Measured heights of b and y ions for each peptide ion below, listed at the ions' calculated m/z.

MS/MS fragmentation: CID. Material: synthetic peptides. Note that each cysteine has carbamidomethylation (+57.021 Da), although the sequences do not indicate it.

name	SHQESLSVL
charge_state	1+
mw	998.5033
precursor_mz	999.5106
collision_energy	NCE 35
mz;Abundance;label
353.157;51;b3
482.199;115;b4
569.231;77;b5
647.361;38;y6
682.315;435;b6
769.348;346;b7
775.420;51;y7
868.416;999;b8

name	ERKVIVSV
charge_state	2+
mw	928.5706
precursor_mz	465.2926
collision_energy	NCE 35
mz;Abundance;label
205.118;646;y2
286.151;59;b2
304.187;88;y3
363.237;147;b6++
400.771;617;y7++
406.753;735;b7++
417.271;59;y4
513.314;147;b4
626.398;411;b5
644.434;29;y6
725.467;999;b6
812.499;88;b7

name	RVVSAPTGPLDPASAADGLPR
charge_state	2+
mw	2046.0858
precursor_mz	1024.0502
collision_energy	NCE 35
mz;Abundance;label
442.277;240;y4
936.994;30;b20++
954.500;929;y10
978.573;20;b10
1093.600;999;b11
1534.786;20;y16
1605.823;210;y17
1775.929;10;b19